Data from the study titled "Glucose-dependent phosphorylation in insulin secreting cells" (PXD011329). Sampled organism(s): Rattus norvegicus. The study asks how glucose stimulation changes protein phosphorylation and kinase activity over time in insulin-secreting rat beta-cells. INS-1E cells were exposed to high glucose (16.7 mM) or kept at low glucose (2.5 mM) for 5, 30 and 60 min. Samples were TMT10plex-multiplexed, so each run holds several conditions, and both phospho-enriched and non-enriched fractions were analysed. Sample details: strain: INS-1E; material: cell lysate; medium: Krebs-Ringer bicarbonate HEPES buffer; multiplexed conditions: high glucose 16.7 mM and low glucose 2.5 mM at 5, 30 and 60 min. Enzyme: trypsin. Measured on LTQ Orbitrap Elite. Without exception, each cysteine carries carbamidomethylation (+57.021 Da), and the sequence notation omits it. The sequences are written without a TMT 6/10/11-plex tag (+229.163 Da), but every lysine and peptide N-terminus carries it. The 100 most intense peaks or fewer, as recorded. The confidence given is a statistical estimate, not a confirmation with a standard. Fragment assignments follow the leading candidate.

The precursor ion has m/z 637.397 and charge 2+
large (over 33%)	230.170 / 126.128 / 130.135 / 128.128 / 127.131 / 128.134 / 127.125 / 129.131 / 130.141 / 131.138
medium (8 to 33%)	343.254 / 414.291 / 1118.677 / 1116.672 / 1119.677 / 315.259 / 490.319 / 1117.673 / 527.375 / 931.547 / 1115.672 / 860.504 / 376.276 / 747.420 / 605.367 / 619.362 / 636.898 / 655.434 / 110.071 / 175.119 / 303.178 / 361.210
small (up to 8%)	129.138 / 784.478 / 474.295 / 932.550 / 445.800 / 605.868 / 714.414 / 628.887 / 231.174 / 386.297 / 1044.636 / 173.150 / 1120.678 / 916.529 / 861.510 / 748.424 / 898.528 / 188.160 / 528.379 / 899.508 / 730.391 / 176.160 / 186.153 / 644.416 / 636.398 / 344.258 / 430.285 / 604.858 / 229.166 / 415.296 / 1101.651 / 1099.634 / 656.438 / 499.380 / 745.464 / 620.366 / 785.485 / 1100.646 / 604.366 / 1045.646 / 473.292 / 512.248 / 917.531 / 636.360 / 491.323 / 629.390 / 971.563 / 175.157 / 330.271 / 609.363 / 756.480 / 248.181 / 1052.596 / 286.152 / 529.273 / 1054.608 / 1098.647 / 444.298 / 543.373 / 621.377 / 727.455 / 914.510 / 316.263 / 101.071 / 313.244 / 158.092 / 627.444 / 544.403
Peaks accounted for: 230.170 tag ion, 126.128 tag reporter, 130.135 tag reporter, 128.128 tag reporter, 127.131 tag reporter, 128.134 tag reporter, 127.125 tag reporter, 129.131 tag reporter, 130.141 tag reporter, 131.138 tag reporter, 343.254 b1, 414.291 b2, 315.259 a1, 490.319 y2, 527.375 b3, 931.547 y6, 860.504 y5, 376.276 y1, 747.420 y4, 619.362 y3, 655.434 b4, 129.138 tag reporter, 784.478 b5, 932.550 y6 M+1, 628.887 prec-NH3(2+), 231.174 tag ion M+1, 386.297 a2, 861.510 y5 M+1, 748.424 y4 M+1, 898.528 b6, 528.379 b3 M+1, 730.391 y4-NH3, 344.258 b1 M+1, 415.296 b2 M+1, 656.438 b4 M+1, 499.380 a3, 620.366 y3 M+1, 785.485 b5 M+1, 473.292 y2-NH3, 491.323 y2 M+1, 629.390 prec-NH3(2+) M+1, 756.480 a5, 914.510 y6-NH3, 316.263 a1 M+1, 101.071 Imm-Q, 627.444 a4
Rank 1: LALQENK [0.99]
Modified residues: only the fixed ones | Molecular formula: C51[13C]8H102N12[15N]2O16 | Calculated mass: 1272.7807 Da | Share of listed intensity explained: 75% | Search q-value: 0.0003 | Neutral mass: 1272.779 Da | Residues the ladder does not order: none